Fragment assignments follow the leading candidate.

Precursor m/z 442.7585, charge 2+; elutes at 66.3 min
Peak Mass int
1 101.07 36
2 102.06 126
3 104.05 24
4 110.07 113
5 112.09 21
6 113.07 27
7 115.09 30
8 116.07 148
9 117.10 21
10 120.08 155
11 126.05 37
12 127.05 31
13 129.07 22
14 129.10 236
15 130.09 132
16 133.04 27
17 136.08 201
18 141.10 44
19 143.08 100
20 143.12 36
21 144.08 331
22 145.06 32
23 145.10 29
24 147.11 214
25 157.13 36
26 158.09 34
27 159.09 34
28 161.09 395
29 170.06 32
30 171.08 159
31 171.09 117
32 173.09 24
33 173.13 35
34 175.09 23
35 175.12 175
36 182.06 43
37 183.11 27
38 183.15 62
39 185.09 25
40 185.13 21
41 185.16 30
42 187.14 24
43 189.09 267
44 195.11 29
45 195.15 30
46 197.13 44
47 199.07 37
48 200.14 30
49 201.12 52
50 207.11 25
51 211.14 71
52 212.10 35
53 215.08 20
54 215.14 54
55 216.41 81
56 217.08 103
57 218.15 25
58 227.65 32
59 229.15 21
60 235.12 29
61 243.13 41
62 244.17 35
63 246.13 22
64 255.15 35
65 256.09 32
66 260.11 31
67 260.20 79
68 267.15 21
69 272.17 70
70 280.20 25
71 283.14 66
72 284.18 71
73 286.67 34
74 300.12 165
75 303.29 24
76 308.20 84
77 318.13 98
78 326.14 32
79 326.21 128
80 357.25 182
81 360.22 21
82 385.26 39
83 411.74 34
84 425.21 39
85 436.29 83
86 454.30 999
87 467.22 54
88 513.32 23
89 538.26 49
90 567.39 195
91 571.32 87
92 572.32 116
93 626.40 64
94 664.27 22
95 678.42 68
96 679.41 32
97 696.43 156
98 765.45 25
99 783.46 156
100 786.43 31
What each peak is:
116.07: y1
187.14: a2
197.13: b2-18
215.14: b2
227.65: y4^2
244.17: y2
436.29: y4-18
454.30: y4
765.45: y7-18
783.46: y7
Candidates:
- TLDTLPKP | 30%
- TLDTPLKP | 25%
- none of these | 45%
Two adjacent residues could be the other way round.

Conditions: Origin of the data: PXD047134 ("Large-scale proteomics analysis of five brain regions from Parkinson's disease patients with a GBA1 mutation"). Species sampled: Homo sapiens. Protease for the digest: trypsin. The peptide ions were fragmented by HCD; the mass spectrometer was Q Exactive HF.